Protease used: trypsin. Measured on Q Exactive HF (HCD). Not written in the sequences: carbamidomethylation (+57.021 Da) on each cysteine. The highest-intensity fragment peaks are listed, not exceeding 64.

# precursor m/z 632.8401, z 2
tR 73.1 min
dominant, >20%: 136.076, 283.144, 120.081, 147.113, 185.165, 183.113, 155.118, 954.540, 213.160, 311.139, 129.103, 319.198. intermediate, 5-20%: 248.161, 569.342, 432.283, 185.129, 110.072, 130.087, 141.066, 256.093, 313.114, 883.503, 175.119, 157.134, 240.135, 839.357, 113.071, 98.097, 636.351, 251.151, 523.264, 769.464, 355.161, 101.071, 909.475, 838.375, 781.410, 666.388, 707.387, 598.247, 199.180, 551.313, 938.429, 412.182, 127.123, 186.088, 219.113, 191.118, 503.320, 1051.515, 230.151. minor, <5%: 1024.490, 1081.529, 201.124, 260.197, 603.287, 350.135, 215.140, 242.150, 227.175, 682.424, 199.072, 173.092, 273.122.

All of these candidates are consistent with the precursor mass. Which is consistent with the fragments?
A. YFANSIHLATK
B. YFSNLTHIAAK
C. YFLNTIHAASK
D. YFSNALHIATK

Pick A, YFANSIHLATK. The matched b and y ions number 11 for A, 4 for B, 4 for C and 9 for D.

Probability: 0.99
Interpreted peaks: 110.072 -> Imm-H, 120.081 -> Imm-F, 129.103 -> y(1)-H2O, 130.087 -> y(1)-NH3, 136.076 -> Imm-Y, 147.113 -> y(1), 157.134 -> int. LA-CO, 173.092 -> int. AT, 183.113 -> int. SI-H2O, 185.129 -> int. LA, 186.088 -> int. AN, 191.118 -> int. FA-CO, 201.124 -> int. SI, 219.113 -> int. FA, 230.151 -> y(2)-H2O, 248.161 -> y(2), 251.151 -> int. IH, 273.122 -> int. ANS, 283.144 -> a(2), 311.139 -> b(2), 319.198 -> y(3), 432.283 -> y(4), 551.313 -> y(10)^2, 569.342 -> y(5), 682.424 -> y(6), 769.464 -> y(7), 883.503 -> y(8), 954.540 -> y(9)